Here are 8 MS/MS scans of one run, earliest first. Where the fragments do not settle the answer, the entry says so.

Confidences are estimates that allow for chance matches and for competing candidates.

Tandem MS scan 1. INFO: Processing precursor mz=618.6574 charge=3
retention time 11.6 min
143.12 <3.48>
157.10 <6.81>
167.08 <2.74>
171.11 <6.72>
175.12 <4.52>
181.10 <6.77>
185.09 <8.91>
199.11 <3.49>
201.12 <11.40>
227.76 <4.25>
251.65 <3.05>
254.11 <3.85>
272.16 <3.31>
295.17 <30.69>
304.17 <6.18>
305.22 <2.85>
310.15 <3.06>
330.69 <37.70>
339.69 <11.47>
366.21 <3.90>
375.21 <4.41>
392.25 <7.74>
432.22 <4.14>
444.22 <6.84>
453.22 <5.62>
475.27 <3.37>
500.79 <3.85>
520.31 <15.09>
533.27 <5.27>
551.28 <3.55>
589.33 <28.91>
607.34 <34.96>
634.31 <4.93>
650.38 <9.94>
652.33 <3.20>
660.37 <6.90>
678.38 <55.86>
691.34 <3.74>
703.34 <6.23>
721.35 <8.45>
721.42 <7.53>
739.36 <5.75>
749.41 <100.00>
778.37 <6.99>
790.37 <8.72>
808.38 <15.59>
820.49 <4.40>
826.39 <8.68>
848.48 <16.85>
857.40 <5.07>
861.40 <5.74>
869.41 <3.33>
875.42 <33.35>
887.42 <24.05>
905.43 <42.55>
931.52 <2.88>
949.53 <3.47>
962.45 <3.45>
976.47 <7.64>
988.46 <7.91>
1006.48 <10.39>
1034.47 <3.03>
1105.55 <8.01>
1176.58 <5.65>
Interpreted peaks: no assignments
Best candidate: no peptide assigned

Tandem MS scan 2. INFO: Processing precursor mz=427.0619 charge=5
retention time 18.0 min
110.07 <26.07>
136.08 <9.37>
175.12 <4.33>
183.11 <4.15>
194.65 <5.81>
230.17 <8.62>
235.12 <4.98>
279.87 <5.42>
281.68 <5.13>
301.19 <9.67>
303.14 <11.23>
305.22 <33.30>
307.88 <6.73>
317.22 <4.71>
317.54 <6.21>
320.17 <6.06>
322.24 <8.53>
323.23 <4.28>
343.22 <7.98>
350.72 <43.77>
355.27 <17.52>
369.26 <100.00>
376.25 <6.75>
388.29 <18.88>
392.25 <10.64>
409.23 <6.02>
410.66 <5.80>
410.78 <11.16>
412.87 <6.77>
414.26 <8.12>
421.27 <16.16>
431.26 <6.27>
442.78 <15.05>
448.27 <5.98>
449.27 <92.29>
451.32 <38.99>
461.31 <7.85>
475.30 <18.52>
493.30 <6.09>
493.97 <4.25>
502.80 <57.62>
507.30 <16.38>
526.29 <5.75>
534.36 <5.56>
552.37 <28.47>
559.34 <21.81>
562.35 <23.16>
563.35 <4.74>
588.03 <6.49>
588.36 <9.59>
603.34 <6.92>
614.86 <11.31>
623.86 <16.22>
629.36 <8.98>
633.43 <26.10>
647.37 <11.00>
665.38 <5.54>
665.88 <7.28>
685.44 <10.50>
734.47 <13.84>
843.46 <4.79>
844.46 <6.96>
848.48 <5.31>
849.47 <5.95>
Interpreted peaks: 451.32 is y(1) +K[TMTpro], 685.44 is y(3) +PH, 343.22 is y(3)++, 421.27 is y(4)++ +R, 502.80 is y(5)++ +Y, 559.34 is y(6)++ +I, 623.86 is y(7)++ +E, 369.26 is b(1)++ +[TMTpro]-K[TMTpro], 442.78 is b(2)++ +M[Oxidation], 507.30 is b(3)++ +E, 614.86 is y(7)-H2O++, 110.07 is H immonium, 136.08 is Y immonium, 305.22 is cleaved tag
Best candidate: [TMTpro]-K[TMTpro]M[Oxidation]EIYRPHK[TMTpro] picked at isotope +1
Conf.: 99%
Runners-up: none
Formula: C78[13C]21H163N19[15N]6O23S
Residues the ladder does not order: P7-H8

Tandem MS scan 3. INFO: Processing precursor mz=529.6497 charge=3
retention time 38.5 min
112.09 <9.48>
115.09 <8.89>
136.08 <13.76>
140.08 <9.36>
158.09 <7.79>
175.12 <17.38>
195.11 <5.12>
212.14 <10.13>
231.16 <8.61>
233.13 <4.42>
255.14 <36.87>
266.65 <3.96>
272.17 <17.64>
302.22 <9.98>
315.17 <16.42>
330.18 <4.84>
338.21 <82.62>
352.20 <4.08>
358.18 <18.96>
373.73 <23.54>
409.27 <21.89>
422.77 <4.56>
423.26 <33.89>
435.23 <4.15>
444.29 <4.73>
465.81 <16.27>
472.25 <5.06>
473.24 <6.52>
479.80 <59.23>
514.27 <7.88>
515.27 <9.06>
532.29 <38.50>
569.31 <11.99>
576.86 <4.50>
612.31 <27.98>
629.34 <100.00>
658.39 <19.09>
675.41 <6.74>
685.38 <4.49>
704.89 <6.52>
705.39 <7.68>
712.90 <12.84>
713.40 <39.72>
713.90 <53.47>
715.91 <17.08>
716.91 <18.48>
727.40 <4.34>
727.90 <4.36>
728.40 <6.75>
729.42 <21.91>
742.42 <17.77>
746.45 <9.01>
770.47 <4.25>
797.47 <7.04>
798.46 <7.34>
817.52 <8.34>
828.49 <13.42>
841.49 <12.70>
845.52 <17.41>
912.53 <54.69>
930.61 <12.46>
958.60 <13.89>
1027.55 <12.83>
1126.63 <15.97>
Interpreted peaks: 175.12 is y(1) +R, 272.17 is y(2) +P, 742.42 is y(6), 1126.63 is y(9) +RLN[Deamidated], 231.16 is b(1)++ +[TMTpro]-R, 845.52 is b(4) +RLN[Deamidated], 423.26 is b(4)++, 958.60 is b(5) +I, 479.80 is b(5)++, 658.39 is b(8)++ +LED, 158.09 is y(1)-NH3, 255.14 is y(2)-NH3, 828.49 is b(4)-NH3, 112.09 is R-NH3 immonium
Best candidate: [TMTpro]-RRLN[Deamidated]ILEDPR
Conf.: 85%
Runners-up: none
Formula: C62[13C]7H120N20[15N]2O20
Precursor error: +3.0 ppm
Residues the ladder does not order: R2-N4, L6-D8

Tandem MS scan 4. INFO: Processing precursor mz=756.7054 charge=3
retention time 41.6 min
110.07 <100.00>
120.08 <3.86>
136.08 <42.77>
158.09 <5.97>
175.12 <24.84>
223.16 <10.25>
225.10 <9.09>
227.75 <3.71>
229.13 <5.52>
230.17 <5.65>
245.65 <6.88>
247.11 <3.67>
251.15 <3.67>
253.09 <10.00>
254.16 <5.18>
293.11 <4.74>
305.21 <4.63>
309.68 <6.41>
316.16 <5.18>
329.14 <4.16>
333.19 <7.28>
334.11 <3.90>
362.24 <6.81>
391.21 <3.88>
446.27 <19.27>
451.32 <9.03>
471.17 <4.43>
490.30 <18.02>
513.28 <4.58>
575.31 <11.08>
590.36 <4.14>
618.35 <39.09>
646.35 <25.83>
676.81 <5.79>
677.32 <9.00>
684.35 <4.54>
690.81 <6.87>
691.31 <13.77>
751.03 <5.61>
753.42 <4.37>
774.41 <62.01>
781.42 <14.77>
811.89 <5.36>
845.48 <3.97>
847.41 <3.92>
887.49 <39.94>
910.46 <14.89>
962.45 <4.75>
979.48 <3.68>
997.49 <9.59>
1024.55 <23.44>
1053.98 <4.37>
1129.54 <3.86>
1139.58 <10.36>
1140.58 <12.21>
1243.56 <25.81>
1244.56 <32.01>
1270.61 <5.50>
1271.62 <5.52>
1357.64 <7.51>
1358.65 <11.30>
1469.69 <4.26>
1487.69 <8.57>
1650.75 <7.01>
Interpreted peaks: 175.12 is y(1) +R, 333.19 is y(3) +SA, 446.27 is y(4) +L, 575.31 is y(5) +E, 646.35 is y(6) +A, 774.41 is y(7) +Q, 887.49 is y(8) +I, 1024.55 is y(9) +H, 1139.58 is y(10) +D, 1270.61 is y(11) +M, 362.24 is b(1) +[TMTpro]-G, 490.30 is b(2) +Q, 618.35 is b(3) +Q, 781.42 is b(4) +Y, 910.46 is b(5) +E, 997.49 is b(6) +S, 1243.56 is b(8) +MD, 690.81 is b(9)++ +H, 158.09 is y(1)-NH3, 229.13 is y(2)-NH3, 316.16 is y(3)-NH3, 979.48 is b(6)-H2O, 590.36 is a(3), 753.42 is a(4), 223.16 is int HI-CO, 225.10 is int DH-CO, 251.15 is int HI, 253.09 is int DH, 293.11 is int YE, 329.14 is int QAE, 334.11 is int SMD, 471.17 is int SMDH, 110.07 is H immonium, 136.08 is Y immonium, 305.21 is cleaved tag, 691.31 is b(9)++ iso1, 1140.58 is y(10) iso1, 1244.56 is b(8) iso1, 1271.62 is y(11) iso1
Best candidate: [TMTpro]-GQQYESMDHIQAELSAR picked at isotope +1
Conf.: 99%
Runners-up: none
Formula: C89[13C]7H152N26[15N]2O33S
Residues the ladder does not order: S15-A16

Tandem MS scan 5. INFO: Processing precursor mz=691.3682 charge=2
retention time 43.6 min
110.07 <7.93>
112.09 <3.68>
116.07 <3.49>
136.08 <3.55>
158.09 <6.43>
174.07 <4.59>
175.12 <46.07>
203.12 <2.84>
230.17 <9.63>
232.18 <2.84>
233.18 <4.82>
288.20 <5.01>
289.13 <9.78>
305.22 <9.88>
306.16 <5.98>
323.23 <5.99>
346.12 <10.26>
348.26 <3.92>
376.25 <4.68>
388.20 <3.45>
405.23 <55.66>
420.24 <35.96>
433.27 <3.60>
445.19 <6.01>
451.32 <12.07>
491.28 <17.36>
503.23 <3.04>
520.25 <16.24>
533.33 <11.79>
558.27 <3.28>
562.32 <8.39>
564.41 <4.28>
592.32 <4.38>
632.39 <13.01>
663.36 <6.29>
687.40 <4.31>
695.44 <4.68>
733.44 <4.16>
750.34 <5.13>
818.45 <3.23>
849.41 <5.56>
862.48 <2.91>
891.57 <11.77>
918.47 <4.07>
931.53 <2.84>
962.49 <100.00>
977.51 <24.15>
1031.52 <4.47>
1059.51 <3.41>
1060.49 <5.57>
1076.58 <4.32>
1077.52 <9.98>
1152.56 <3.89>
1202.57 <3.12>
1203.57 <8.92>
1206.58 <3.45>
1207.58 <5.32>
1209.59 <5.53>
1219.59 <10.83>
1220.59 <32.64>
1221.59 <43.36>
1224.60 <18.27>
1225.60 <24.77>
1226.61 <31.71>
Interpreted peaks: 175.12 is y(1) +R, 306.16 is y(2) +M, 405.23 is y(3) +V, 520.25 is y(4) +D, 750.34 is y(6) +TE, 849.41 is y(7) +V, 962.49 is y(8) +L, 420.24 is b(1) +[TMTpro]-N[Deamidated], 533.33 is b(2) +L, 632.39 is b(3) +V, 733.44 is b(4) +T, 862.48 is b(5) +E, 977.51 is b(6) +D, 1076.58 is b(7) +V, 158.09 is y(1)-NH3, 289.13 is y(2)-NH3, 388.20 is y(3)-NH3, 503.23 is y(4)-NH3, 346.12 is int TED, 445.19 is int VTED, 112.09 is R-NH3 immonium, 305.22 is cleaved tag
Best candidate: [TMTpro]-N[Deamidated]LVTEDVMR
Conf.: 99%
Runners-up: none
Formula: C52[13C]7H101N13[15N]2O20S
Precursor error: -1.8 ppm
Residues the ladder does not order: none

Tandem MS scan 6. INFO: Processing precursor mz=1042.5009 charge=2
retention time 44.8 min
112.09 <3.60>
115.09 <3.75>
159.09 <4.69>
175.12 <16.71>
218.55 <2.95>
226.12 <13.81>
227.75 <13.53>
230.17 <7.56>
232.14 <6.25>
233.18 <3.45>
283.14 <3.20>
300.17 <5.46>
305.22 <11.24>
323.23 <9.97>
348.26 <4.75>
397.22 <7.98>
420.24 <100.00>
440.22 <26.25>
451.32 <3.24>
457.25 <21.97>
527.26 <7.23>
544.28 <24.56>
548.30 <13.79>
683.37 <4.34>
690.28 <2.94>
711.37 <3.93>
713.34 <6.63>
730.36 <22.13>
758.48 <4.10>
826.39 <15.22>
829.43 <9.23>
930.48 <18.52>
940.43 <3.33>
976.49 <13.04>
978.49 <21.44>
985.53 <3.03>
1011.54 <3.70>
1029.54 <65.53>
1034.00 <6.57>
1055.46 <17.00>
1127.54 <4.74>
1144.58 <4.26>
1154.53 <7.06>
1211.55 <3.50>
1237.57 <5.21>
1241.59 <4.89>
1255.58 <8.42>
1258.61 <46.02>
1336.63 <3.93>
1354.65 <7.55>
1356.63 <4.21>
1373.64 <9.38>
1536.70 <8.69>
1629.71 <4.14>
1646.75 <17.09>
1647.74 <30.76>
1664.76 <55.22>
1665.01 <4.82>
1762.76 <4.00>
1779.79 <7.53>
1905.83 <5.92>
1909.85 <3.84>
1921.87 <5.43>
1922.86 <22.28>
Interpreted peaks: 175.12 is y(1) +R, 232.14 is y(2) +G, 457.25 is y(4) +PQ, 544.28 is y(5) +S, 730.36 is y(6) +W, 829.43 is y(7) +V, 930.48 is y(8) +T, 1029.54 is y(9) +V, 1144.58 is y(10) +D, 1258.61 is y(11) +N, 1373.64 is y(12) +D, 1536.70 is y(13) +Y, 1664.76 is y(14) +Q, 420.24 is b(1) +[TMTpro]-N[Deamidated], 548.30 is b(2) +Q, 711.37 is b(3) +Y, 826.39 is b(4) +D, 940.43 is b(5) +N, 1055.46 is b(6) +D, 1154.53 is b(7) +V, 1255.58 is b(8) +T, 1354.65 is b(9) +V, 440.22 is y(4)-NH3, 527.26 is y(5)-NH3, 713.34 is y(6)-NH3, 1011.54 is y(9)-H2O, 1127.54 is y(10)-NH3, 1241.59 is y(11)-NH3, 1356.63 is y(12)-NH3, 1646.75 is y(14)-H2O, 1647.74 is y(14)-NH3, 1237.57 is b(8)-H2O, 1336.63 is b(9)-H2O, 683.37 is a(3), 1034.00 is prec-NH3++, 226.12 is int PQ, 283.14 is int PQG, 112.09 is R-NH3 immonium, 159.09 is W immonium
Best candidate: [TMTpro]-N[Deamidated]QYDNDVTVWSPQGR
Conf.: 99%
Runners-up: none
Formula: C84[13C]7H135N23[15N]2O31
Precursor error: -2.8 ppm
Residues the ladder does not order: P12-Q13

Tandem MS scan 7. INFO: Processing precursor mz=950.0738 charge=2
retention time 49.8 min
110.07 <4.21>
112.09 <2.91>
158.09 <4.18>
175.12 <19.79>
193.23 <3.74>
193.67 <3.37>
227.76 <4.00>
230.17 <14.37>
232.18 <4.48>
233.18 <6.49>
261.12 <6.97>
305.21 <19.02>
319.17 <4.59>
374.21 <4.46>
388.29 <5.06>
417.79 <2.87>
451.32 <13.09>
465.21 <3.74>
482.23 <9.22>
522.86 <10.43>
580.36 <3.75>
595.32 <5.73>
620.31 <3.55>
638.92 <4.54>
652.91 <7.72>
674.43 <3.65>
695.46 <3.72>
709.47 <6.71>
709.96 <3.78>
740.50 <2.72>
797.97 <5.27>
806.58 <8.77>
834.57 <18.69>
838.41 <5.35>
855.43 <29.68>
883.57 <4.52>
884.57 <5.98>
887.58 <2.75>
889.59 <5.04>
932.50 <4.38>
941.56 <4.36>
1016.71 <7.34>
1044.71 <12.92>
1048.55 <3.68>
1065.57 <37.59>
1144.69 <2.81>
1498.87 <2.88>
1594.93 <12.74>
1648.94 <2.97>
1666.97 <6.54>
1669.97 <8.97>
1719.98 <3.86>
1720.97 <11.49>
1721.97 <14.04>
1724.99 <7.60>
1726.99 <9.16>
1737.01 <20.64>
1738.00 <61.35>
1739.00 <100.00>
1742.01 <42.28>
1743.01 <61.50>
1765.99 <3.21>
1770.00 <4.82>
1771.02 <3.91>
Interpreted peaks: 175.12 is y(1) +R, 319.17 is y(3) +GS, 482.23 is y(4) +Y, 595.32 is y(5) +I, 855.43 is y(7) +PY, 1065.57 is y(9) +PI, 834.57 is b(2) +[TMTpro]-PK[TMTpro], 1044.71 is b(4) +PI, 652.91 is b(6)++ +PY, 158.09 is y(1)-NH3, 465.21 is y(4)-NH3, 838.41 is y(7)-NH3, 1048.55 is y(9)-NH3, 806.58 is a(2), 1016.71 is a(4), 941.56 is prec-NH3++, 374.21 is int IPY, 740.50 is int K[TMTpro]PIP, 112.09 is R-NH3 immonium, 305.21 is cleaved tag
Best candidate: [TMTpro]-PK[TMTpro]PIPYIYGSR
Conf.: 99%
Runners-up: none
Formula: C78[13C]14H145N17[15N]4O21
Precursor error: +2.9 ppm
Residues the ladder does not order: P1-K2, P3-I4, P5-Y6, G9-S10

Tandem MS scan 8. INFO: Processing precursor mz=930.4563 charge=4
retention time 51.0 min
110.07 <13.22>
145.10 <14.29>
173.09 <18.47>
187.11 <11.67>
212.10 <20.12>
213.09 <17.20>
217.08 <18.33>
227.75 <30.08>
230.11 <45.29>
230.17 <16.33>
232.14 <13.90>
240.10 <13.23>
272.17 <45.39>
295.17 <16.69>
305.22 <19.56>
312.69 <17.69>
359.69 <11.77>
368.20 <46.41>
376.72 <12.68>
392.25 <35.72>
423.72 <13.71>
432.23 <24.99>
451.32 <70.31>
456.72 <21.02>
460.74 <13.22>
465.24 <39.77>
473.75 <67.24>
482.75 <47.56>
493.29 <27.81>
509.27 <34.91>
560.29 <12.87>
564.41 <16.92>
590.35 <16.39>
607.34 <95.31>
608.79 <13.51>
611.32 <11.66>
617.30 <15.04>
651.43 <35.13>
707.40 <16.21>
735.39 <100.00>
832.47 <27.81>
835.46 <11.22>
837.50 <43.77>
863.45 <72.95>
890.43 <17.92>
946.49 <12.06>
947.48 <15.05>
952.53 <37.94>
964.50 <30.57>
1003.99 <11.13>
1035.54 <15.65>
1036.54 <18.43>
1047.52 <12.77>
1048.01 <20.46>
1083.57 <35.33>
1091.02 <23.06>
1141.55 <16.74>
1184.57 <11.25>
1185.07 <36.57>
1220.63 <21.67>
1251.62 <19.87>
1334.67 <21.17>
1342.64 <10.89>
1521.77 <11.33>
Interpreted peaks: 451.32 is y(1) +K[TMTpro], 564.41 is y(2) +L, 651.43 is y(3) +S, 837.50 is y(5) +GE, 952.53 is y(6) +D, 1083.57 is y(7) +M, 1220.63 is y(8) +H, 1521.77 is y(11) +SVN[Deamidated], 890.43 is y(13)++ +EE, 1003.99 is y(15)++ +NI, 1047.52 is y(16)++ +S, 1091.02 is y(17)++ +S, 1141.55 is y(18)++ +T, 1185.07 is y(19)++ +S, 1342.64 is y(22)++ +TDV, 392.25 is b(1) +[TMTpro]-S, 493.29 is b(2) +T, 607.34 is b(3) +N, 735.39 is b(4) +Q, 863.45 is b(5) +Q, 964.50 is b(6) +T, 1035.54 is b(7) +A, 1251.62 is b(9) +TD, 946.49 is b(6)-H2O, 947.48 is b(6)-NH3, 707.40 is a(4), 835.46 is a(5), 145.10 is int TA-CO, 173.09 is int TA, 187.11 is int VS, 212.10 is int QT-H2O, 217.08 is int TD, 230.11 is int QT, 110.07 is H immonium, 305.22 is cleaved tag, 1036.54 is b(7) iso1, 1048.01 is y(16)++ iso1
Best candidate: [TMTpro]-STNQQTATDVSTSSNIEESVN[Deamidated]HMDGESLK[TMTpro]
Conf.: 45%
Runners-up: [TMTpro]-STNQQTATDVSTSSN[Deamidated]IEESVNHMDGESLK[TMTpro] [15%]; [TMTpro]-STNQQTATDVSTSSNIEESVNHMDGESLK[TMTpro] picked at isotope +1 [5%]

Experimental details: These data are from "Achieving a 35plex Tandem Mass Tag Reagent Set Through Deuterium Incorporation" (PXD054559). Organism(s): Homo sapiens. Sample conditions: material: cells. The peptides result from digestion with trypsin. Ion dissociation was performed by HCD.